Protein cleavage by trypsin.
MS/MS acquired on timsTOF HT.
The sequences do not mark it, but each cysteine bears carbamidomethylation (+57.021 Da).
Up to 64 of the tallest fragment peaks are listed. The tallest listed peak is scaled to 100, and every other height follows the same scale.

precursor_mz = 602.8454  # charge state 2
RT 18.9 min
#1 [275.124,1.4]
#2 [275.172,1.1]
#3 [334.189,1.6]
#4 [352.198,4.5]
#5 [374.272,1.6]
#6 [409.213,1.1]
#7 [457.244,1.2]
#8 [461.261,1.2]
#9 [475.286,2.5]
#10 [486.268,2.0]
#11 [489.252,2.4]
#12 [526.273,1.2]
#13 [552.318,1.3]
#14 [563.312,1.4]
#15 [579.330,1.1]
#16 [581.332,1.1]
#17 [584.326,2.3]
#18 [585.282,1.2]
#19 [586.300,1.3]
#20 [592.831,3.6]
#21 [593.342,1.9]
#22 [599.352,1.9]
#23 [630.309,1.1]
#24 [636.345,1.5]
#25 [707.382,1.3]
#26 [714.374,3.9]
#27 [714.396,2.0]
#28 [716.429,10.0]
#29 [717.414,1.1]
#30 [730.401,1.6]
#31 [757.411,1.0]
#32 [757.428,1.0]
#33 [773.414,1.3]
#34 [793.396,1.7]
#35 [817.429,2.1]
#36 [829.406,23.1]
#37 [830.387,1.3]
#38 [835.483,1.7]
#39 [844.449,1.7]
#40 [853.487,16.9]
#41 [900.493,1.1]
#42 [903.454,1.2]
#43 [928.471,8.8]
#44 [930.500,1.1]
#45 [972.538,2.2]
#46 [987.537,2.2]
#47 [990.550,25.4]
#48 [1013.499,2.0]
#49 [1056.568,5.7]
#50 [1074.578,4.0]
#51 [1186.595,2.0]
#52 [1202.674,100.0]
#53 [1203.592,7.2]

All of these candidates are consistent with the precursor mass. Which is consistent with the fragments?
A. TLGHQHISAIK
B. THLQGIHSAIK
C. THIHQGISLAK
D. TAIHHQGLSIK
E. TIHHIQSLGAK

TIHHIQSLGAK, labeled E.

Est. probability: 0.99
Peak labels: 275.172 is y3+, 334.189 is b3-H2O+, 352.198 is b3+, 409.213 is b7++, 457.244 is b8-NH3++, 461.261 is a4+, 475.286 is y5+, 489.252 is b4+, 552.318 is y10++, 584.326 is b5-H2O+, 716.429 is y7+, 730.401 is b6+, 817.429 is b7+, 835.483 is y8-H2O+, 853.487 is y8+, 930.500 is b8+, 972.538 is y9-H2O+, 987.537 is b9+, 990.550 is y9+